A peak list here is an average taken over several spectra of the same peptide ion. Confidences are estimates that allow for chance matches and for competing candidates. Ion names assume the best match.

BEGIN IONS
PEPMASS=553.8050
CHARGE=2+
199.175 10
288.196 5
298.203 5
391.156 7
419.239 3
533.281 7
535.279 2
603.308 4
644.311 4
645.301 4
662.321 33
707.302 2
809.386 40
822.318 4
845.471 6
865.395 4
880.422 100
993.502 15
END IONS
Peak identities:
ion	m/z
y2+ +LR	288.20
y3+ +M	419.24
y4+ +N	533.28
y5+ +E	662.32
y6+ +F	809.39
y7+ +A	880.42
y8+ +L	993.50
b3+ +LLA	298.20
y5-H2O+	644.31
y5-NH3+	645.30
a2+	199.18
int. FEN	391.16
Leading candidate: LLAFENMLR - 0.99
Mods: none
Matched intensity: 91%
Bonds covered: 7 of 8
Stretches of unproven order: L8-R9

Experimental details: The analysed material came from Zea mays. Fragmented using CID.